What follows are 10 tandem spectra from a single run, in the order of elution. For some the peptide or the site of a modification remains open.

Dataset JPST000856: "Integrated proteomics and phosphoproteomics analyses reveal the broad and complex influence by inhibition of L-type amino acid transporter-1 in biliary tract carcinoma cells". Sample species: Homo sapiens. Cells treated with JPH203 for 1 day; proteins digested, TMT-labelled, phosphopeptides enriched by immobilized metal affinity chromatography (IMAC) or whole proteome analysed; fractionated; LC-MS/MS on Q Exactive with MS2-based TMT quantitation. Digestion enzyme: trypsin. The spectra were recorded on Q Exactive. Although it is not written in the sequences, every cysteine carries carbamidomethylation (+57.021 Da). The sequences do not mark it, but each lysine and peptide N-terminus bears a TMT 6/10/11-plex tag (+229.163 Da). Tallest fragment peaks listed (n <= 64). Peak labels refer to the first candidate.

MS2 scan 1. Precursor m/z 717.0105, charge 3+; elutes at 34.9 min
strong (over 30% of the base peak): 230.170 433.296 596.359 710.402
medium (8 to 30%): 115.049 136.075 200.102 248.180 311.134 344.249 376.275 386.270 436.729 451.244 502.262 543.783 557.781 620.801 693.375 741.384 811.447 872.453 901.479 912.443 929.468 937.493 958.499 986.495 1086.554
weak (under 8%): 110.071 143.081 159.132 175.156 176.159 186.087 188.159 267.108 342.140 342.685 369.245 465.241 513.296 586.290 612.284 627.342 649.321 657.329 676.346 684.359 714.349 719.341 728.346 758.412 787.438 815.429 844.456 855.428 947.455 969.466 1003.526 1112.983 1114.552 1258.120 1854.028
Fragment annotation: y1 +K 376.275; y2 +G 433.296; y3 +Y 596.359; y4 +N 710.402; y5 +T 811.447; b1 +R 386.270; b7 758.412; b8 +G 815.429; b9 +G 872.453; b9 2+ 436.729; b10 +G 929.468; b10 2+ 465.241; b11 +G 986.495; b12 +Q 1114.552; b12 2+ 557.781; b13 2+ +G 586.290; y4-NH3 693.375; y7-H3PO4 937.493; b3-NH3 513.296; b5-NH3 627.342; b6-NH3 2+ 342.685; b7-NH3 741.384; b9-NH3 855.428; b10-NH3 912.443; b11-NH3 969.466; b14-H3PO4 2+ 620.801; b16-H3PO4 2+ 728.346; a8 787.438; a9 844.456; a10 901.479; a11 958.499; a12 1086.554; internal-GG 115.049; internal-GQ 186.087; imm(Y) 136.075; tag ion 230.170
Match: RGSGGGGGGGGQGS[Phospho]TNYGK, 99%
Formula: C78[13C]8H140N27[15N]2O33P | Explained intensity: 74% | Backbone bonds with an ion: 13 of 18 | Organism: Homo sapiens | Measured neutral mass: 2148.010 Da

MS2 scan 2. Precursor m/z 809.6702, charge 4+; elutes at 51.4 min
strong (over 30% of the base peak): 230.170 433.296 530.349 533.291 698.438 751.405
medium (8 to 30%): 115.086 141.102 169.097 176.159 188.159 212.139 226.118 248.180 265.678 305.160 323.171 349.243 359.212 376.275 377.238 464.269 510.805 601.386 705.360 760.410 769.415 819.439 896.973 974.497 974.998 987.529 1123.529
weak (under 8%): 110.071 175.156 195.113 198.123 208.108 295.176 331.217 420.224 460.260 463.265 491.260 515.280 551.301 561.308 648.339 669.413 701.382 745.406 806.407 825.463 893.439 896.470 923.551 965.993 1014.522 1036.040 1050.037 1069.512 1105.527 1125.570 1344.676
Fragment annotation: y1 +K 376.275; y2 +G 433.296; y3 +P 530.349; y3 2+ 265.678; y4 +A 601.386; y5 +P 698.438; internal-APG 226.118; internal-PAPG 323.171; tag ion 230.170
Match: SIVVANY[Phospho]EES[Phospho]IKMPINEPAPGK at M+2, 35% / S[Phospho]IVVANY[Phospho]EESIKMPINEPAPGK at M+2, 25% / none of these, 40%
The peaks do not settle the modification site.
Measured neutral mass: 3234.652 Da (M+2 peak)

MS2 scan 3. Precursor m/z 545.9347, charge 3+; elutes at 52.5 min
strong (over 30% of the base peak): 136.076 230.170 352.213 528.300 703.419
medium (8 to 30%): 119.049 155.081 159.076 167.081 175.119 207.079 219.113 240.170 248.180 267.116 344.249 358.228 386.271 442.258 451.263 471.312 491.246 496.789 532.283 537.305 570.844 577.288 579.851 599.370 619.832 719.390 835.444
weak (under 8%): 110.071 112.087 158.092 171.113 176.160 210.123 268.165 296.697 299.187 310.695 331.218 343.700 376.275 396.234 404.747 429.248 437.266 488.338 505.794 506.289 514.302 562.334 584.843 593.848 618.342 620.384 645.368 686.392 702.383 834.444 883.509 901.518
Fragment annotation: y2 +MG 207.079; b1 +R 386.271; b3 +PH 620.384; b3 2+ 310.695; b8 2+ 577.288; b4-H3PO4 703.419; b4-H3PO4 2+ 352.213; b6-H3PO4 901.518; b6-H3PO4 2+ 451.263; b6-H2O 2+ 491.246; b8-H3PO4 2+ 528.300; b9-H3PO4 2+ 584.843; internal-PGI 268.165; imm(H) 110.071; imm(R-NH3) 112.087; imm(Y) 136.076; tag ion 230.170
Match: RPHT[Phospho]PTPGIYMG, 45% / none of these, 55%
Measured neutral mass: 1634.782 Da

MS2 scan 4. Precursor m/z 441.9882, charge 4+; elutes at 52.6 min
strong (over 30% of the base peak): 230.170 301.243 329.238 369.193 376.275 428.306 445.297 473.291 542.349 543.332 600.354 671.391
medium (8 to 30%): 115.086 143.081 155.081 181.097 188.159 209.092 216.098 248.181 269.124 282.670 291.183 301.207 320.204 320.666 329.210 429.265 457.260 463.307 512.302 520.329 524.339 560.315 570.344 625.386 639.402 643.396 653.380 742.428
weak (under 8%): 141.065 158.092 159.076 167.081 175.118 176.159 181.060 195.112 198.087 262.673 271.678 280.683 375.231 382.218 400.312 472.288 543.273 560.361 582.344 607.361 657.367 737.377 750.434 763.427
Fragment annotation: y1 +K 376.275; y2 +S[Phospho] 543.273; y3 2+ +P 320.666; y4 +P 737.377; y4 2+ 369.193; b1 +V 329.238; b2 +V 428.306; b3 +N[Deamidated] 543.332; b4 +G 600.354; b5 +A 671.391; b6 +A 742.428; y2-H3PO4 445.297; y3-H3PO4 542.349; y3-H3PO4 2+ 271.678; y4-H3PO4 639.402; y4-H3PO4 2+ 320.204; b4-H2O 582.344; b5-H2O 653.380; a1 301.243; a2 400.312; a5 643.396; internal-AA-CO 115.086; internal-AS-H2O 141.065; internal-AA 143.081; internal-AS 159.076; internal-PP 195.112; internal-SQ-H2O 198.087; internal-SQ 216.098; tag ion 230.170
Match: VVN[Deamidated]GAAASQPPS[Phospho]K, 85% / none of these, 15%
Formula: C68[13C]8H128N17[15N]2O26P | Explained intensity: 69% | Backbone bonds with an ion: 10 of 12 | Organism: Homo sapiens | Measured neutral mass: 1763.924 Da

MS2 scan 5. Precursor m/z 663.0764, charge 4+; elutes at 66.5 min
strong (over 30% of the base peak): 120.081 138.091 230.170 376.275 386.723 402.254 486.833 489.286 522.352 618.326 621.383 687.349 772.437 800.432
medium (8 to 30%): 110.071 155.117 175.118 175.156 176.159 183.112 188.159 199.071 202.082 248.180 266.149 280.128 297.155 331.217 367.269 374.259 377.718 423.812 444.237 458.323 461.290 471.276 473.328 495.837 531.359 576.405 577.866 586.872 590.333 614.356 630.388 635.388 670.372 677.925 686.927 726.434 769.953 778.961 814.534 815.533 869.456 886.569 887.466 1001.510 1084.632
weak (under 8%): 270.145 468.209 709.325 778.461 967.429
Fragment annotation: y1 +K 376.275; y2 2+ +K 367.269; y3 2+ +I 423.812; b1 +T 331.217; b2 +A 402.254; b3 +S 489.286; b4 +E 618.326; y4-H3PO4 2+ 458.323; y5-H3PO4 2+ 486.833; y6-H3PO4 2+ 522.352; y7-H3PO4 2+ 586.872; y8-H3PO4 2+ 670.372; b3-H2O 471.276; b5-H3PO4 687.349; b6-H3PO4 800.432; b7-H3PO4 887.466; b7-H2O 967.429; b8-H3PO4 1001.510; a2 374.259; a3 461.290; a4 590.333; internal-SN 202.082; tag ion 230.170
Match: TASES[Phospho]ISNLS[Phospho]EAGS[Phospho]IKK, 95%
Formula: C95[13C]12H187N23[15N]3O44P3 | Explained intensity: 53% | Backbone bonds with an ion: 7 of 16 | Organism: Homo sapiens | Measured neutral mass: 2648.276 Da

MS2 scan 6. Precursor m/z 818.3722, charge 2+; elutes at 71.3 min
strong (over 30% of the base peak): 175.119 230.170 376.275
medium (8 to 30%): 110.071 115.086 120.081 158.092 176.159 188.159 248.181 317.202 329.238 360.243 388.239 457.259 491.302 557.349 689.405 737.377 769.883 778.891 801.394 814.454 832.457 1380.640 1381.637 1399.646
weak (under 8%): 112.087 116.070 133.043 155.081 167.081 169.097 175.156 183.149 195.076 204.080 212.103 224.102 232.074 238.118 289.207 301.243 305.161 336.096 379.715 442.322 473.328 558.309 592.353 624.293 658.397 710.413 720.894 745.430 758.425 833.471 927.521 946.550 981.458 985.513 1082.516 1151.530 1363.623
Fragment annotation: y1 +R 175.119; y5 624.293; y6 +I 737.377; b1 +S 317.202; b2 +A 388.239; y1-NH3 158.092; y2-NH3 305.161; b3-H3PO4 457.259; b4-H3PO4 558.309; b7-H3PO4 801.394; b9-H3PO4 985.513; a1 289.207; a2 360.243; imm(R-NH3) 112.087; imm(F) 120.081; imm(C(cam)) 133.043; tag ion 230.170
Match: SAS[Phospho]TAGDIACAFR, 90% / SAST[Phospho]AGDIACAFR, 10%
The peaks do not settle the modification site.
Formula: C62[13C]4H108N18[15N]O25PS | Explained intensity: 42% | Backbone bonds with an ion: 5 of 12 | Organism: Homo sapiens | Measured neutral mass: 1634.730 Da

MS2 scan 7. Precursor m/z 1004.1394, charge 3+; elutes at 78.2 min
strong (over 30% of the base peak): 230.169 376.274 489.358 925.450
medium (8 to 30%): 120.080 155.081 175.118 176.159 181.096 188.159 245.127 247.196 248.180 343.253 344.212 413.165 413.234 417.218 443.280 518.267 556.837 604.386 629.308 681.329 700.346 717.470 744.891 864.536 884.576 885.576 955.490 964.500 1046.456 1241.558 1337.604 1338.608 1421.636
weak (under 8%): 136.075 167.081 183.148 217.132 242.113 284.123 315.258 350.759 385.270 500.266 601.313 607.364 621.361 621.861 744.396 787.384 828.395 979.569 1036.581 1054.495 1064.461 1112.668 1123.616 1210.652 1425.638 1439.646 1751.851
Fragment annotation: y1 +R 175.118; y4 +GQG 417.218; y5 +T 518.267; y6 +Y 681.329; y7 +F 828.395; y8 +P 925.450; y9 +E 1054.495; y12 +PGE 1337.604; b1 +L 343.253; b2 2+ +K 350.759; b6 1210.652; b3-H3PO4 2+ 385.270; b6-H3PO4 1112.668; b6-H3PO4 2+ 556.837; b7-H3PO4 2+ 621.361; b9-H3PO4 2+ 744.396; a1 315.258; internal-SPG 242.113; internal-PGE 284.123; internal-PGEE 413.165; imm(F) 120.080; imm(Y) 136.075; tag ion 230.169; b7-H3PO4 2+ iso1 621.861; b9-H3PO4 2+ iso1 744.891; y12 iso1 1338.608
Match: LKS[Phospho]VEDEMDSPGEEPFYTGQGR at M+1, 99%
Formula: C121[13C]8H200N29[15N]2O47PS | Explained intensity: 40% | Backbone bonds with an ion: 11 of 21 | Organism: Homo sapiens | Measured neutral mass: 3009.396 Da (M+1 peak)

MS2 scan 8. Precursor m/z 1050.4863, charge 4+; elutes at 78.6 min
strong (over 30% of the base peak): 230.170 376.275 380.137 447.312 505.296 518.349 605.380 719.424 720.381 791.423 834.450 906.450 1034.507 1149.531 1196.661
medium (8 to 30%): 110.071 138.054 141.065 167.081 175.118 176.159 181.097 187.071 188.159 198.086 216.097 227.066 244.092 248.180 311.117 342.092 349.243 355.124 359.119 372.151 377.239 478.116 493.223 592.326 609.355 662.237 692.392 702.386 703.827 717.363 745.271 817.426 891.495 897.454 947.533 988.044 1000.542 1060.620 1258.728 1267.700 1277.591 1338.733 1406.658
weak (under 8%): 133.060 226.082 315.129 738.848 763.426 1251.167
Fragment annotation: y1 +K 376.275; y2 +A 447.312; y3 +A 518.349; y4 +S 605.380; y5 +N 719.424; y6 +D 834.450; y7 +I 947.533; y8 +L 1060.620; y10 +PT 1258.728; b1 +F 377.239; b2 +Q 505.296; b3 +S 592.326; b4 +Q 720.381; b5 +A 791.423; b6 +D 906.450; b7 +Q 1034.507; b8 +D 1149.531; b9 +Q 1277.591; y6-NH3 817.426; a1 349.243; a4 692.392; a5 763.426; internal-AD 187.071; internal-QS-H2O 198.086; internal-QS 216.097; internal-DQ 244.092; internal-QAD 315.129; internal-DQD 359.119; internal-QDQ 372.151; tag ion 230.170
Match: FQSQADQDQQASGLQS[Phospho]PPS[Phospho]RDLS[Phospho]PTLIDNSAAK, 35% / FQSQADQDQQAS[Phospho]GLQS[Phospho]PPSRDLS[Phospho]PTLIDNSAAK, 30% / FQSQADQDQQASGLQS[Phospho]PPSRDLS[Phospho]PT[Phospho]LIDNSAAK, 10% / FQSQADQDQQAS[Phospho]GLQSPPS[Phospho]RDLS[Phospho]PTLIDNSAAK, 5% / none of these, 20%
The peaks do not settle the modification site.
Measured neutral mass: 4197.916 Da

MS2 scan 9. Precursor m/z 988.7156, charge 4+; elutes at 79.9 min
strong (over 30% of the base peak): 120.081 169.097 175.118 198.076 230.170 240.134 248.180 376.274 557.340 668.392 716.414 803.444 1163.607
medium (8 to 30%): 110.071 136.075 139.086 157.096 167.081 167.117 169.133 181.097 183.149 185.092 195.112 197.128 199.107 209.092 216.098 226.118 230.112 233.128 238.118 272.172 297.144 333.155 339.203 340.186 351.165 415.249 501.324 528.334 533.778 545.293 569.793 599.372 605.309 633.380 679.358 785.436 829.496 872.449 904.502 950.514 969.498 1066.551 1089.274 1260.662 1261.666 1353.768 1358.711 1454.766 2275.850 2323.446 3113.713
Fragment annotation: y1 +R 175.118; y5 557.340; y8 +GEE 872.449; y9 +P 969.498; y10 +P 1066.551; y10 2+ 533.778; y11 +P 1163.607; y12 +P 1260.662; y13 2+ +P 679.358; y14 +P 1454.766; b3 +TLG 501.324; b5 +SQ 716.414; b6 +S 803.444; b7 +F 950.514; b6-H2O 785.436; imm(F) 120.081; tag ion 230.170; y12 iso1 1261.666
Match: TLGSQSFNTSDSAMLT[Phospho]PPSS[Phospho]PPPPPPPGEEPATLR at M+2, 15% / TLGSQSFNT[Phospho]SDSAMLTPPSS[Phospho]PPPPPPPGEEPATLR at M+2, 10% / TLGSQSFNT[Phospho]SDSAMLT[Phospho]PPSSPPPPPPPGEEPATLR at M+2, 10% / TLGSQSFNTS[Phospho]DSAMLTPPSS[Phospho]PPPPPPPGEEPATLR at M+2, 5% / none of these, 60%
The peaks do not settle the modification site.
Measured neutral mass: 3950.833 Da (M+2 peak)

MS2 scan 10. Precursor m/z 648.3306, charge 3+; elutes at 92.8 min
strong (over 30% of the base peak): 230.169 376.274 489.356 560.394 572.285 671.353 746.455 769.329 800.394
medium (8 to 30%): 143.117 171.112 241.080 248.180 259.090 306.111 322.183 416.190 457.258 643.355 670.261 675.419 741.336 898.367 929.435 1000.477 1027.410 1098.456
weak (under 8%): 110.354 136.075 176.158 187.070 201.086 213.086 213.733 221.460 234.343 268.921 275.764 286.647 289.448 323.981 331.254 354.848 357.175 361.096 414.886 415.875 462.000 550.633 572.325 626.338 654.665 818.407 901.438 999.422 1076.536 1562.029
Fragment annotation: y1 +K 376.274; y2 +L 489.356; y3 +A 560.394; y4 +D 675.419; y5 +A 746.455; b4 670.261; b5 +V 769.329; b6 +E 898.367; b7 +E 1027.410; b8 +A 1098.456; b3-H3PO4 457.258; b4-H3PO4 572.285; b5-H3PO4 671.353; b6-H3PO4 800.394; b7-H3PO4 929.435; b8-H3PO4 1000.477; a5 741.336; a7 999.422; internal-AV-CO 143.117; internal-AV 171.112; internal-AD 187.070; internal-EA 201.086; internal-EE-H2O 241.080; internal-EE 259.090; internal-AVAD 357.175; tag ion 230.169
Match: TGS[Phospho]DVEEAVADALK, 80% / T[Phospho]GSDVEEAVADALK, 20%
The peaks do not settle the modification site.
Organism: Homo sapiens | Measured neutral mass: 1941.970 Da